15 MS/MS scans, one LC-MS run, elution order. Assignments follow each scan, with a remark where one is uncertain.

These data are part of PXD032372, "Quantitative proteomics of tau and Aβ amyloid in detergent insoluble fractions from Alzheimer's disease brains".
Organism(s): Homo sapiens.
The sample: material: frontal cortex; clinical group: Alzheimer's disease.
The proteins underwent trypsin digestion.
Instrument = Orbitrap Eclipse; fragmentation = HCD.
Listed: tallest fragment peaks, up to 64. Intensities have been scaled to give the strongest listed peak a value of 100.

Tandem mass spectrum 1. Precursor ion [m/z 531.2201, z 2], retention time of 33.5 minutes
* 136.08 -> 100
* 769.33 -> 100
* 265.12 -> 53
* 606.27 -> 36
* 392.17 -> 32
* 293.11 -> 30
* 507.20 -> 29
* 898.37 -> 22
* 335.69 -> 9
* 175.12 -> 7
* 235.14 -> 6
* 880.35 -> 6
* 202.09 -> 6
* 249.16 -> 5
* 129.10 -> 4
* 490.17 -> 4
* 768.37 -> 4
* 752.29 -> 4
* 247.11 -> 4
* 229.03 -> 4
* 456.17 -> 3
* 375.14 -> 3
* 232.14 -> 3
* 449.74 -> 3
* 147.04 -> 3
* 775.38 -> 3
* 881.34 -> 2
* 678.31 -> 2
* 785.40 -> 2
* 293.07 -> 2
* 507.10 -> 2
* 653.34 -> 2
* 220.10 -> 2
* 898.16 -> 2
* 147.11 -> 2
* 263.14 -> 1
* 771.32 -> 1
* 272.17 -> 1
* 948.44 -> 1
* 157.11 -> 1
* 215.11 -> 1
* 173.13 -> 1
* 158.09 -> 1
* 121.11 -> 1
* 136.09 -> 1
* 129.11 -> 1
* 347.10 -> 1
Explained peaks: no ion series assigned
Suggested sequence: unassigned

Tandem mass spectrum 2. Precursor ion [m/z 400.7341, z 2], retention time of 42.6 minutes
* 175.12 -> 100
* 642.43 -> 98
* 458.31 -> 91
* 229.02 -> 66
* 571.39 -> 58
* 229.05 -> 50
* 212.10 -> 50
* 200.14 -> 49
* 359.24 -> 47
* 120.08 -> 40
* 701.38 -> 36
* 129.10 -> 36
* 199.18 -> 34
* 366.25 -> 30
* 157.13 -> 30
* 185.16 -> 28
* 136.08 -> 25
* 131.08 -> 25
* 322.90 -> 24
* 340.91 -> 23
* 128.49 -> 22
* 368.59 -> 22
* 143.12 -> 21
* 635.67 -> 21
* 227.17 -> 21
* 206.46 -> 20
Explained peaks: no ion series assigned
Suggested sequence: none found

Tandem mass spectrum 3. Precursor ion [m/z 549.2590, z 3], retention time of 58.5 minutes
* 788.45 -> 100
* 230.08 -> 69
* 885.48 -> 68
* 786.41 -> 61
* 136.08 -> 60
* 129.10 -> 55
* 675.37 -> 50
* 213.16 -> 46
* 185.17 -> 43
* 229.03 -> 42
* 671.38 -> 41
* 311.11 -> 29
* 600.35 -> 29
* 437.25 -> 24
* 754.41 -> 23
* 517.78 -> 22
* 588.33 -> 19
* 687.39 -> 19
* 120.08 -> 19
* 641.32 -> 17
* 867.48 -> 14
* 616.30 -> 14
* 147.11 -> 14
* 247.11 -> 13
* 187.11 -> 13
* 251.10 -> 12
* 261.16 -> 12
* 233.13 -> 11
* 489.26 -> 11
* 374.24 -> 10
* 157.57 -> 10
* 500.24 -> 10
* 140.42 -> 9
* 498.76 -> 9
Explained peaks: no ion series assigned
Suggested sequence: unknown

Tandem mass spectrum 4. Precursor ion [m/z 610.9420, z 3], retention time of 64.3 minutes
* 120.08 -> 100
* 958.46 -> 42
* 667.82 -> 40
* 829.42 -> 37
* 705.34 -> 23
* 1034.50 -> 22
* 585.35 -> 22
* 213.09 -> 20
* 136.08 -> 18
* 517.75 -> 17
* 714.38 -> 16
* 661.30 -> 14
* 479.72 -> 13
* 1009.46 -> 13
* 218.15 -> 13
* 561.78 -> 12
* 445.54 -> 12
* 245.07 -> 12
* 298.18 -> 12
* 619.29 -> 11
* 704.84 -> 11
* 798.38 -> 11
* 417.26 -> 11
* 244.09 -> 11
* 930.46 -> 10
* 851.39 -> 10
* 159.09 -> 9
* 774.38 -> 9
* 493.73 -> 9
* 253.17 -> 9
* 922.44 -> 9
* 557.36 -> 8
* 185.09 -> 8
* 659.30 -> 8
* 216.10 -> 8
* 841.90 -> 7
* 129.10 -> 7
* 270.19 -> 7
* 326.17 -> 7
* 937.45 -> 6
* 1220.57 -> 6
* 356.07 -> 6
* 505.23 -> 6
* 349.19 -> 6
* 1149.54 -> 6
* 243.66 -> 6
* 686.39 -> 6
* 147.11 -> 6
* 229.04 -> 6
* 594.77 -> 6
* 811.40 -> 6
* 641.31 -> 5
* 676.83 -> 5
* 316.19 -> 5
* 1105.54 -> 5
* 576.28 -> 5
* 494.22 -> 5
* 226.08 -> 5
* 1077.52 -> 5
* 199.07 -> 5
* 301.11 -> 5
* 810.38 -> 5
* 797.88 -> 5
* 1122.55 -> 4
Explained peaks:
120.08  immonium F
136.08  immonium Y
216.10  a2
226.08  b2-H2O
244.09  b2
301.11  b3
517.75  y8(2+)
661.30  y5
774.38  y6
937.45  y7
1034.50  y8
1149.54  y9
1220.57  y10
Suggested sequence: NEGFYADPYLYHEGR
Match probability: 0.99
Calculated mass: 1829.8009 Da; Error: +1.8 ppm; Explained intensity: 29%
Probable second peptide in the scan: LRFPAEDEFPDLSAHNNHMAK (4+), giving y1 147.11, y2 218.15, b2 270.19, y3 349.19, b3 417.26, b5 585.35, b7 829.42, y7 851.39, b8 958.46, y9 1009.46

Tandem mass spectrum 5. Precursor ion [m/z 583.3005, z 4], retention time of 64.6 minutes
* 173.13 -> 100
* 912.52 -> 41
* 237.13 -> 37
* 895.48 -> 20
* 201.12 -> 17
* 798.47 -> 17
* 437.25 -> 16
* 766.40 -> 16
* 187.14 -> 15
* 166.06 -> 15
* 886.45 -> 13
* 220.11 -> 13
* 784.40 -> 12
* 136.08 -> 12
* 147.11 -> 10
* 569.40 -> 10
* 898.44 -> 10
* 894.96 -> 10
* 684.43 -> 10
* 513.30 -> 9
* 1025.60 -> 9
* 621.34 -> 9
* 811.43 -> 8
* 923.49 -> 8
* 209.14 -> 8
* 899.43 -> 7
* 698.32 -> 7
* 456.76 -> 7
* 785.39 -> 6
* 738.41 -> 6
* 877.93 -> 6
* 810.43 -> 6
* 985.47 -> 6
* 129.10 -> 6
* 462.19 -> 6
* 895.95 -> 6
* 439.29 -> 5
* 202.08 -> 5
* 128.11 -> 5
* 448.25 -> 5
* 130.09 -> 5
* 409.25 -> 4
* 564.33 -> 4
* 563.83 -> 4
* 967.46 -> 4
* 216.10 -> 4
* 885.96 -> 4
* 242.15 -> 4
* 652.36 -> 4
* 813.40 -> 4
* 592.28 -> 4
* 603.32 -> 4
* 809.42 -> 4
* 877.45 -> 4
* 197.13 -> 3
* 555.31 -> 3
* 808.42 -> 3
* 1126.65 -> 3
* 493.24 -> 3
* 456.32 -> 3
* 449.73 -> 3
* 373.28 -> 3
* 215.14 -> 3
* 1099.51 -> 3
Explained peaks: no ion series assigned
Suggested sequence: unidentified

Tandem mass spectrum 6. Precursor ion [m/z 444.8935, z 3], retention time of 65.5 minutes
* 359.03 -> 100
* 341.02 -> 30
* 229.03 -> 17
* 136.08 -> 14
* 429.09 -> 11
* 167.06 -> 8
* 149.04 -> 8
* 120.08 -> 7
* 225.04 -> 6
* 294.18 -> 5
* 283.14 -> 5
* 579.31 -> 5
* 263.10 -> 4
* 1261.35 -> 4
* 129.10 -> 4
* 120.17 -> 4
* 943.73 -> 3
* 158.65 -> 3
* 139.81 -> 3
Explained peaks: no ion series assigned
Suggested sequence: no peptide assigned

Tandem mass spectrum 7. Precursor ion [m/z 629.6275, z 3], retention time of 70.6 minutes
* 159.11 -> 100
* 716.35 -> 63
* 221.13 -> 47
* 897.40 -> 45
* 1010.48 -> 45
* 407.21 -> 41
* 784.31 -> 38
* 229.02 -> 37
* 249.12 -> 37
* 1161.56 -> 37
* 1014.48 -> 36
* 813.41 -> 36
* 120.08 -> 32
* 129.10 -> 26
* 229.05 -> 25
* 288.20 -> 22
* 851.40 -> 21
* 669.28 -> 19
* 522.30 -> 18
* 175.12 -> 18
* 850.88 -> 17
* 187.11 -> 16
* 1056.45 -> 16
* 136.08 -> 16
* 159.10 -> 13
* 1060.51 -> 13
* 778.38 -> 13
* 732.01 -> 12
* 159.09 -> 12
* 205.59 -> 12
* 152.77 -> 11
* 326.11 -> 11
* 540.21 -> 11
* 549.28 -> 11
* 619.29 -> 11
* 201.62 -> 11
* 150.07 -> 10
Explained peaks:
120.08  immonium F
159.09  immonium W
159.11  a2
175.12  y1
187.11  b2
288.20  y2
407.21  y7(2+)
716.35  y6
813.41  y7
850.88  y15(2+)
1014.48  y10
1056.45  b10-H2O
1161.56  y11
Suggested sequence: SVDWTHFGGSPPSDEIR
Match probability: 0.90
Calculated mass: 1885.8595 Da; Error: +0.6 ppm; Explained intensity: 46%

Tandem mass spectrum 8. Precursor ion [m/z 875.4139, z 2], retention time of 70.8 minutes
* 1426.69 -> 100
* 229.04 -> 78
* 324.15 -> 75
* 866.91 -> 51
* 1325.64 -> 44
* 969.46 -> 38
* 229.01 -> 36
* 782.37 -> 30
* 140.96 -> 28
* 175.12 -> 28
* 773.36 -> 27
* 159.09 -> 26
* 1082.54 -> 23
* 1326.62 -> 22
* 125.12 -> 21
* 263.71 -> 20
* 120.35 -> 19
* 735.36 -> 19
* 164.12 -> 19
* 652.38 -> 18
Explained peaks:
159.09  immonium W
175.12  y1
324.15  b2
735.36  y7
773.36  y14-H2O(2+)
782.37  y14(2+)
866.91  precursor-NH3(2+)
969.46  y9
1082.54  y10
1325.64  y12
1426.69  y13
Suggested sequence: WHTQDLSFLSSSADR
Match probability: 0.99
Calculated mass: 1748.8118 Da; Error: +0.8 ppm; Explained intensity: 64%

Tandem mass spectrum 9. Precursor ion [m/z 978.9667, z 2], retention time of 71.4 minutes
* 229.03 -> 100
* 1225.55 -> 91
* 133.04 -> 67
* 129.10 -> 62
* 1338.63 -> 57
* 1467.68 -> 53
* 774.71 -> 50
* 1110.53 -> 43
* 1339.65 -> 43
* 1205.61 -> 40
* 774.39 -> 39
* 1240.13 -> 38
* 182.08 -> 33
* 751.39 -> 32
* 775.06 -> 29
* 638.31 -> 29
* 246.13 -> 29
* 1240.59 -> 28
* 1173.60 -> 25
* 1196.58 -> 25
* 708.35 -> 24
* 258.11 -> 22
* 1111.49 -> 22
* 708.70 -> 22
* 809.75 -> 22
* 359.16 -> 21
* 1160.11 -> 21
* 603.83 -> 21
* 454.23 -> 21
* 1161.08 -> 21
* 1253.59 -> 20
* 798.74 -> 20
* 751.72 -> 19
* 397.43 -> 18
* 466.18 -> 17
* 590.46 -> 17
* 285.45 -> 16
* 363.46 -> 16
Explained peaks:
258.11  b3-H2O
359.16  b4-H2O
638.31  y6
751.39  y7
1110.53  y10
1225.55  y11
1338.63  y12
1467.68  y13
Suggested sequence: TSSTLEIDTEELTSTSSR
Match probability: 0.90
Calculated mass: 1955.9171 Da; Error: +0.9 ppm; Explained intensity: 27%

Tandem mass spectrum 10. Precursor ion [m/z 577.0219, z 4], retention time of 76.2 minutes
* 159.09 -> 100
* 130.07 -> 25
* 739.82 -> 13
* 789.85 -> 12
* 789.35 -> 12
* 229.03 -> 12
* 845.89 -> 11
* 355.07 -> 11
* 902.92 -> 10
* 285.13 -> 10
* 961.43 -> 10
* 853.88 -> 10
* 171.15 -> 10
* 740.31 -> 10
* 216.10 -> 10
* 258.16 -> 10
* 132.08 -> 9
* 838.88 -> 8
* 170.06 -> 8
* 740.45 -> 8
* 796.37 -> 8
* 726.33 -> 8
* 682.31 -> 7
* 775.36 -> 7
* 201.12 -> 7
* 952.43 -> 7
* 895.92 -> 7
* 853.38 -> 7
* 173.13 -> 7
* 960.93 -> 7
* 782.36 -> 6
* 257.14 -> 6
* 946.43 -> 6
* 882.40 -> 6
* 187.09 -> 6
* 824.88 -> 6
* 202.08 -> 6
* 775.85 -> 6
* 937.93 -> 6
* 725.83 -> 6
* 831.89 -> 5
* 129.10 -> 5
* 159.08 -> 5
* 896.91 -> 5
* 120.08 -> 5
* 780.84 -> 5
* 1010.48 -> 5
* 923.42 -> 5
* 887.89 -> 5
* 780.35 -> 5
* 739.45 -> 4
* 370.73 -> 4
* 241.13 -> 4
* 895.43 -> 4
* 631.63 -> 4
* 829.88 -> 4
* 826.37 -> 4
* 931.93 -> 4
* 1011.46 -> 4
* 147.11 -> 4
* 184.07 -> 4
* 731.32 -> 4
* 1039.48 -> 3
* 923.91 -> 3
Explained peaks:
120.08  immonium F
129.10  y1-H2O
147.11  y1
159.09  immonium W
829.88  y13(2+)
952.43  y15-NH3(2+)
960.93  y15(2+)
961.43  y15(2+)+i
1010.48  y16(2+)
Suggested sequence: DVAVDFTQEEWQQLDPEQK
Match probability: 0.50
Lower-ranked matches: other - 0.50

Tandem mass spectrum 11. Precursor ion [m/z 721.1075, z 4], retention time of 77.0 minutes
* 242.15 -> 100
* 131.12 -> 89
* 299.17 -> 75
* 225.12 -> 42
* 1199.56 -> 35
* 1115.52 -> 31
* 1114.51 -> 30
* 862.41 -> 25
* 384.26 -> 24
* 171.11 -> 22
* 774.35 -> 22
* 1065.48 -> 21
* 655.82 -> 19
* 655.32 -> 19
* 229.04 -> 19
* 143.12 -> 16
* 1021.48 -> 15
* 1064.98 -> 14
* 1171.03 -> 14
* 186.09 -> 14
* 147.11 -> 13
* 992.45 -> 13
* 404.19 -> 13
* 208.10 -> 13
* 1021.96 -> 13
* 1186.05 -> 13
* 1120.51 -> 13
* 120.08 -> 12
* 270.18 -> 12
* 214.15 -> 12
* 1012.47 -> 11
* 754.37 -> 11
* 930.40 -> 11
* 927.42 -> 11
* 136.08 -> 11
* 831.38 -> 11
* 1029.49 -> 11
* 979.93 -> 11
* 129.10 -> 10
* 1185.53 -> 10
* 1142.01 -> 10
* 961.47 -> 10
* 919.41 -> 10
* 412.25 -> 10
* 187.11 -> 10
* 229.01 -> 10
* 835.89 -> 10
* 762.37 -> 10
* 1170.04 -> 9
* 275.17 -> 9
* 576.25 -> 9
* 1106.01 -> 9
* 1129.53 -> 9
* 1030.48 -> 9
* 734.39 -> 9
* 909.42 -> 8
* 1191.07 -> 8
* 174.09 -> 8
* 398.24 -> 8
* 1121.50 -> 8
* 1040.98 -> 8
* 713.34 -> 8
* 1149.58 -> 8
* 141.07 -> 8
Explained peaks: no ion series assigned
Suggested sequence: unknown

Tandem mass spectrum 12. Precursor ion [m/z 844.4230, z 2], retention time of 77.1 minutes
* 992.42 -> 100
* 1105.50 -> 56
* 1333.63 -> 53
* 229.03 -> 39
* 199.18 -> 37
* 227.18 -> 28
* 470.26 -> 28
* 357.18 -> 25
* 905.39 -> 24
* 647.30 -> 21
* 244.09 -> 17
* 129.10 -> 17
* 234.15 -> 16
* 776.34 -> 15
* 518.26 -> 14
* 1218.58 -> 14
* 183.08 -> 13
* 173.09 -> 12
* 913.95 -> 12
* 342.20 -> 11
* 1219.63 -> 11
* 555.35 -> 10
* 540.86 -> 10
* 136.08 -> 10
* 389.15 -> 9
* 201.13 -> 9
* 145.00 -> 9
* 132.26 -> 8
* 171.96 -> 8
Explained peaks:
129.10  y1-H2O
199.18  a2
201.13  internal LS
227.18  b2
244.09  internal QD
342.20  internal DLL
357.18  internal LQD
470.26  b4
518.26  y4
647.30  y5
776.34  y6
905.39  y7
992.42  y8
1105.50  y9
1218.58  y10
Suggested sequence: LLQDLLSEEENQEK
Match probability: 0.99
Calculated mass: 1686.8312 Da; Error: +0.1 ppm; Explained intensity: 66%

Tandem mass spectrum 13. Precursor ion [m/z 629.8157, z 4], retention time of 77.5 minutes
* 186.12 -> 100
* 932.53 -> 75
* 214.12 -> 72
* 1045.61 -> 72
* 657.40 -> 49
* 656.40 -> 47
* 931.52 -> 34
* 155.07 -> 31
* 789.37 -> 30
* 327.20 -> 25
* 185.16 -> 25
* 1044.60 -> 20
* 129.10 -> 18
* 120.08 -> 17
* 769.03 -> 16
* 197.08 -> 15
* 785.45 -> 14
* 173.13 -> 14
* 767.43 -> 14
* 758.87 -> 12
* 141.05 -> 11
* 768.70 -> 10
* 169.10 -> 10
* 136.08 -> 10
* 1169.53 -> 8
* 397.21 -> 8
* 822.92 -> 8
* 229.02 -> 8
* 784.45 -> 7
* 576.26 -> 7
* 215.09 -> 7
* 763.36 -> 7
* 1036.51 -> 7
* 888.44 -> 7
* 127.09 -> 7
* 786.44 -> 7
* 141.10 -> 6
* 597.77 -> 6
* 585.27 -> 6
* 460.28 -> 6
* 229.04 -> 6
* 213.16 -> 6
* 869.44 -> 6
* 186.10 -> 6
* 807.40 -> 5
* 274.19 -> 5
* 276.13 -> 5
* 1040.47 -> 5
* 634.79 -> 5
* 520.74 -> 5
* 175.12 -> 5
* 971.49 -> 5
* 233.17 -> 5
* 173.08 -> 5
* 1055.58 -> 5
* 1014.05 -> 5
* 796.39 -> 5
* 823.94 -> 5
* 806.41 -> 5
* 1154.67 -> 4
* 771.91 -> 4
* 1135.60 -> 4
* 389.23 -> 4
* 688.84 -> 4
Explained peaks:
175.12  y1
185.16  a2
213.16  b2
274.19  y2
520.74  y10(2+)
576.26  y11-H2O(2+)
585.27  y11(2+)
634.79  y12(2+)
768.70  y21(3+)
769.03  y21(3+)+i
789.37  y7
806.41  y22(3+)
1036.51  y19-H2O(2+)
1040.47  y10
1169.53  y11
Suggested sequence: VLDVNHTVQELVEGGHPSSDEVR
Match probability: 0.90
Calculated mass: 2515.2303 Da; Error: +1.3 ppm; Explained intensity: 15%

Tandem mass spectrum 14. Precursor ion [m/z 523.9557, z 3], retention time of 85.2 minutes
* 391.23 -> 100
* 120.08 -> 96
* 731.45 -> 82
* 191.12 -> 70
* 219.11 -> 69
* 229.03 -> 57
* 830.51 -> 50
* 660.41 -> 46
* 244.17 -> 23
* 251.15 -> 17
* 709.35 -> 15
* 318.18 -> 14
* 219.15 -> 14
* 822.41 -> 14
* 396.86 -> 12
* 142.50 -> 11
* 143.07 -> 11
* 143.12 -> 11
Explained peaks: no ion series assigned
Suggested sequence: no confident match
Some peaks fit a peptide that may have been co-isolated: AFVAGVLPFK (2+), giving b2 219.11, b3 318.18, y3 391.23, y6 660.41, y7 731.45, y8 830.51

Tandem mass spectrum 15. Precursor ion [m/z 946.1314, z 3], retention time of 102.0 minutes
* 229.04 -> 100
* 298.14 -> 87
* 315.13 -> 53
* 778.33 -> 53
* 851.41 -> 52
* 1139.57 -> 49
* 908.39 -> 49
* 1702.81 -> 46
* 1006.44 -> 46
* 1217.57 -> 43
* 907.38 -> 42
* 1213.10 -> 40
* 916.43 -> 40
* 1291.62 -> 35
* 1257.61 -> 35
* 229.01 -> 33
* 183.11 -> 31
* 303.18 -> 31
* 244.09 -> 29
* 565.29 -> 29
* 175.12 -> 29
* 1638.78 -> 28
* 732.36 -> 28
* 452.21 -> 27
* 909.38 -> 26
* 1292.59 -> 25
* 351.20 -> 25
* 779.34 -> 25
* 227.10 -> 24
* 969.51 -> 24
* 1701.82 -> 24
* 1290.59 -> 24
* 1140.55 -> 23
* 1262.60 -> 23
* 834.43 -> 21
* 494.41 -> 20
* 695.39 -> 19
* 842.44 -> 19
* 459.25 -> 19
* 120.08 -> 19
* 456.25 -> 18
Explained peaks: no ion series assigned
Suggested sequence: no reliable match